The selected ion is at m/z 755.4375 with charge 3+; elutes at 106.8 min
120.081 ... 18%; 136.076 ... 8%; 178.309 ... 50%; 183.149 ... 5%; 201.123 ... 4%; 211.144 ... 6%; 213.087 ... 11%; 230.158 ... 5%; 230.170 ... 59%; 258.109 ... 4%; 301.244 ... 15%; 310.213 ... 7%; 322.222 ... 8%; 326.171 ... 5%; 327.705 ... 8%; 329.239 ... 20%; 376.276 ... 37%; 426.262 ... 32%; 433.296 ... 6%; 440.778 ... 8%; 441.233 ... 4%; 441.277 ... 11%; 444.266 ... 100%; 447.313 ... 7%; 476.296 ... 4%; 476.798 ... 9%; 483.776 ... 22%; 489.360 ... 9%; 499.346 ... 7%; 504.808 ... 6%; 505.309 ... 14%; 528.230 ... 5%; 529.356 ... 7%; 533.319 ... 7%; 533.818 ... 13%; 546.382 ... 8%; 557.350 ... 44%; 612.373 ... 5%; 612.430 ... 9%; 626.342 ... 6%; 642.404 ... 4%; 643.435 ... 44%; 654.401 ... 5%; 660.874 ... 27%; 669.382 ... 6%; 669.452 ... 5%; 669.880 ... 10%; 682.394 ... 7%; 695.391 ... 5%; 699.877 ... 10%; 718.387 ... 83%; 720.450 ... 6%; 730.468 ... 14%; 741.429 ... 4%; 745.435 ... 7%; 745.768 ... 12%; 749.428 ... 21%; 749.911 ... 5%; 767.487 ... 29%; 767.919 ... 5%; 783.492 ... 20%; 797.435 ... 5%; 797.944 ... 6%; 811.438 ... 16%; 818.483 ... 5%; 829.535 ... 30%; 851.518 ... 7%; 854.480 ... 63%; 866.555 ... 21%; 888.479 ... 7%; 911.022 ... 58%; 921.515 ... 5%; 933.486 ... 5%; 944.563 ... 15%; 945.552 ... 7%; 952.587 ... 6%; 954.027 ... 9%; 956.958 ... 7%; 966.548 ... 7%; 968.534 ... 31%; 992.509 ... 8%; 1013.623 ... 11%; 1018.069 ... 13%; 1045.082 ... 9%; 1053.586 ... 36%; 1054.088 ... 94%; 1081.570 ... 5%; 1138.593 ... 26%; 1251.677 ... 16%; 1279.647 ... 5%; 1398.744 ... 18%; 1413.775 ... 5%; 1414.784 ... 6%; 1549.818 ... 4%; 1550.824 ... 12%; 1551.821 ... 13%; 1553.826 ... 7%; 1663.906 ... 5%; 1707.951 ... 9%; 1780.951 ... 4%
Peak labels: nothing assigned
Proposed sequence: no reliable match
Neutral mass: 2263.291 Da

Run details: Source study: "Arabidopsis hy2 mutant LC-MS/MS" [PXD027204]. Source species: Arabidopsis thaliana. Seedlings lysed in urea/SDS buffer, FASP digestion, TMT6 labelling, offline pre-fractionation on Ultimate 3000, nano-LC-MS/MS on Orbitrap Fusion Lumos with EASY-nLC; Proteome Discoverer 2.1 and Scaffold Q+. Sample details: strain: Col-4; material: seedlings; genotype: wild type; medium: half-strength Murashige and Skoog, 1% sucrose, agar; fraction: 5. The protease here was trypsin. Instrument used: Orbitrap Fusion Lumos. Fragmentation used: HCD.